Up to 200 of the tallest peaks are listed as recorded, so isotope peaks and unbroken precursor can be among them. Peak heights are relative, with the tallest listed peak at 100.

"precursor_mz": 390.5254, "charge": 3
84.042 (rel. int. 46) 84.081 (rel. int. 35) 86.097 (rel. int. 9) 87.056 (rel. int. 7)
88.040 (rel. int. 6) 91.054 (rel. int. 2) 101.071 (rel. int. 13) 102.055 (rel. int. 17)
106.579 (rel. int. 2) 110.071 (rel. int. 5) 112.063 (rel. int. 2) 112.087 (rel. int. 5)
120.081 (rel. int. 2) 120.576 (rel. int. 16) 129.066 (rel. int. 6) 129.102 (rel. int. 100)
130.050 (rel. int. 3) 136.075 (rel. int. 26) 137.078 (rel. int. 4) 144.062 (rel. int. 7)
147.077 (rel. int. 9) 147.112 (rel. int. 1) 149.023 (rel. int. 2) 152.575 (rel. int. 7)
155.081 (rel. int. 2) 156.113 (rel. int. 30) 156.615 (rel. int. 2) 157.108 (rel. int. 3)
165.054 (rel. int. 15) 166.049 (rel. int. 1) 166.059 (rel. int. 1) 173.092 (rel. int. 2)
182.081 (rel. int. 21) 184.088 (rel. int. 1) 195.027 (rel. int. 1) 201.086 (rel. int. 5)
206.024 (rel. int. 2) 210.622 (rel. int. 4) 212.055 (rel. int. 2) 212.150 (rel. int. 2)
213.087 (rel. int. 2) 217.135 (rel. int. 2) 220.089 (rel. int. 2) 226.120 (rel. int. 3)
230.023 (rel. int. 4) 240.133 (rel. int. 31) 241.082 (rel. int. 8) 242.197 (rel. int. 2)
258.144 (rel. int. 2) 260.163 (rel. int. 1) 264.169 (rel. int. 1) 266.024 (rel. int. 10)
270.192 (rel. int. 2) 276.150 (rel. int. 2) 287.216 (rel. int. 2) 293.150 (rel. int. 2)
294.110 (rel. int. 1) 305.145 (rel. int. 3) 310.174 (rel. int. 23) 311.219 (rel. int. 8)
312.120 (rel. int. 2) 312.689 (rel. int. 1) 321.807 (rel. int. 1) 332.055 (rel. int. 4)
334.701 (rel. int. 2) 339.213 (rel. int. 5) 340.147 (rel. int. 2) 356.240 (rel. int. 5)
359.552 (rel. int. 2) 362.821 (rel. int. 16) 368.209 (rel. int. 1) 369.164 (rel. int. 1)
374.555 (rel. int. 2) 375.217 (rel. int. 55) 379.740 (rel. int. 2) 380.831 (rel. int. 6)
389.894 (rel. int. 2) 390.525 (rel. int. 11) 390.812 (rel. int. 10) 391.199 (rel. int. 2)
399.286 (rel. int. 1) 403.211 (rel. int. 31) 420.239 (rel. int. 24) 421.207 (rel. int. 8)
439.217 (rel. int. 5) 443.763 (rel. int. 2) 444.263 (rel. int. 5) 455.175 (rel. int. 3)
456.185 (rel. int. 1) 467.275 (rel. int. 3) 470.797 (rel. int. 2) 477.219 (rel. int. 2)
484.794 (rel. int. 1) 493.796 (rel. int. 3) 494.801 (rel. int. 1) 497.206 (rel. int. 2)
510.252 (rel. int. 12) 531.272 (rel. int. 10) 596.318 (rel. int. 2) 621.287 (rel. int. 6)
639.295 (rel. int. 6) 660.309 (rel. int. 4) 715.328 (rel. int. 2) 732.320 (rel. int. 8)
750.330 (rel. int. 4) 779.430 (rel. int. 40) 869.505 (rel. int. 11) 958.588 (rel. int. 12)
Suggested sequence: RM[Oxidation]VQEAEKY (secure, 99%)
Elemental formula: C49H80N14O17S; Theoretical neutral mass: 1168.5547 Da; Precursor mass error: -0.2 ppm; Intensity explained: 37%; Bonds covered: 7 of 8; Neutral mass: 1168.554 Da; Residues the ladder does not order: R1-M2
Peak annotations: K-NH3 immonium = 84.081, Q immonium = 101.071, E immonium = 102.055, R-NH3 immonium = 112.087, Y immonium = 136.075, Y immonium iso1 = 137.078, b2-NH3++ = 144.062, y2-NH3++ = 147.077, b2++ = 152.575, y1+ = 182.081, a2+ = 276.150, y2-NH3+ = 293.150, y2+ = 310.174, b3-CH4SO+ = 339.213, a3+ = 375.217, precursor+++ = 390.525, b3+ = 403.211, y3-H2O+ = 421.207, y3+ = 439.217, y4+ = 510.252, b4+ = 531.272, y5-H2O+ = 621.287, y5+ = 639.295, b5+ = 660.309, y6-NH3+ = 750.330

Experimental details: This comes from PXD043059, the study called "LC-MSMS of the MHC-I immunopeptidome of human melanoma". Biological source: Homo sapiens. The peptides were measured without protease digestion. Instrument | orbitrap.